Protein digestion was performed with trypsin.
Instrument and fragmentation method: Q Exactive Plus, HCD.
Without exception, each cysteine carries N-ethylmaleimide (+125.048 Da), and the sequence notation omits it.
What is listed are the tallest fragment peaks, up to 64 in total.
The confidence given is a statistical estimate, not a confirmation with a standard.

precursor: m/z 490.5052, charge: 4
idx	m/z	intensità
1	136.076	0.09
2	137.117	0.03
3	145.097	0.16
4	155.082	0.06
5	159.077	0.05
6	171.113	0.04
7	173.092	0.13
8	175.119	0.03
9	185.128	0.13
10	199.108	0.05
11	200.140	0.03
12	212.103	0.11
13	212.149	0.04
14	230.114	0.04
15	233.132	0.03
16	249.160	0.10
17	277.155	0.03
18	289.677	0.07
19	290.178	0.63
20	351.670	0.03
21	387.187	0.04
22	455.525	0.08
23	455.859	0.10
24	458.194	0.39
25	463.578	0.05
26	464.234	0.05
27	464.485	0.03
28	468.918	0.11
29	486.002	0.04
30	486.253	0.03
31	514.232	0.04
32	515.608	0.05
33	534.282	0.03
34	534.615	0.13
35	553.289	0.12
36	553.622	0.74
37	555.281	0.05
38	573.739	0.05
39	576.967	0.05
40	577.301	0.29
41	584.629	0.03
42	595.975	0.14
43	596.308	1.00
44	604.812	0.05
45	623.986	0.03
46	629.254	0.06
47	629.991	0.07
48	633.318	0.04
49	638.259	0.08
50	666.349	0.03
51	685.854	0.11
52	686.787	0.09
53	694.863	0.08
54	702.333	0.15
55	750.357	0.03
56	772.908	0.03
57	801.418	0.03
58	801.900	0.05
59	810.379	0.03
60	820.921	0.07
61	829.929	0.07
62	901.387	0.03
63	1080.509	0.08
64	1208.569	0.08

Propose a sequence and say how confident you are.
ATGAGGGVGGR(+10)PGPYDIR(+10)DR(+10)
P(correct): 0.99

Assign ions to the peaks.
* 136.076 = imm(Y)
* 145.097 = a2
* 155.082 = b2-H2O
* 159.077 = int. TG
* 173.092 = b2
* 185.128 = y1
* 212.103 = b3-H2O
* 230.114 = b3
* 290.178 = y4 2+
* 463.578 = y12 3+
* 486.002 = precursor-H2O 4+
* 486.253 = precursor-NH3 4+
* 515.608 = y14 3+
* 534.615 = y15 3+
* 553.622 = y16 3+
* 577.301 = y17 3+
* 596.308 = y18 3+
* 629.991 = y19 3+
* 633.318 = b15 2+
* 666.349 = y11 2+
* 685.854 = y12-H2O 2+
* 694.863 = y12 2+
* 772.908 = y14 2+
* 801.418 = y15 2+
* 820.921 = y16-H2O 2+
* 829.929 = y16 2+

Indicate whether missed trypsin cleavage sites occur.
Zero.

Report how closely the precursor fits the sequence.
The error is +2.9 ppm, given a calculated m/z of 490.5038.

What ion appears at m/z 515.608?
The peak at m/z 515.608 is assigned to y14 3+, which represents the last 14 residues (GVGGRPGPYDIRDR), charge 3+.

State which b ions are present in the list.
b2, b3 and b15.